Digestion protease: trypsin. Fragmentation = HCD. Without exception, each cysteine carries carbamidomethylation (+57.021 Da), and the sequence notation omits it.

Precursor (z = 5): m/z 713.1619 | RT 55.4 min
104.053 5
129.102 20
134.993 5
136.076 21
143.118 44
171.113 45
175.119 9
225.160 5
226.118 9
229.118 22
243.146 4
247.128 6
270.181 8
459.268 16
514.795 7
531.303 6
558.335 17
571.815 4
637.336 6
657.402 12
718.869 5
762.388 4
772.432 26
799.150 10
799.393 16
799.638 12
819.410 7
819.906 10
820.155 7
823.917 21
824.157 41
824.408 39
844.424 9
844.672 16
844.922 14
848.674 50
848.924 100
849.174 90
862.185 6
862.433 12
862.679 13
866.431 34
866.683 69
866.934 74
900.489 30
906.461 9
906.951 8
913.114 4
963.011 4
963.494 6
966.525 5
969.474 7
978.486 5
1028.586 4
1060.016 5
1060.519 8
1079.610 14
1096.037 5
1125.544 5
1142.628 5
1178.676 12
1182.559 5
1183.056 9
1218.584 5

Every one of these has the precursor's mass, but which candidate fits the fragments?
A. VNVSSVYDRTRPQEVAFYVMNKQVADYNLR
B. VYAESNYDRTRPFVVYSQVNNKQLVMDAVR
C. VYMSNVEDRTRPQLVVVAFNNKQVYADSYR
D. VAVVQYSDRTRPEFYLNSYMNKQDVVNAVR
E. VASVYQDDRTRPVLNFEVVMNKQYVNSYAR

D, sequence VAVVQYSDRTRPEFYLNSYMNKQDVVNAVR. Matched b and y ions stand at 4 for A, 1 for B, 1 for C, 18 for D and 2 for E.

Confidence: confident, 99%
Peak identities:
104.053  immonium M
136.076  immonium Y
143.118  a2
171.113  b2
175.119  y1
270.181  b3
459.268  y4
514.795  y9²⁺
558.335  y5
571.815  y10²⁺
637.336  y11²⁺
657.402  y6
718.869  y12²⁺
762.388  y13²⁺
772.432  y7
819.410  y14²⁺
819.906  y14²⁺+i
844.424  b8-H2O
862.433  b8
866.934  y15-H2O²⁺
900.489  y8
906.461  b15²⁺
1028.586  y9
1142.628  y10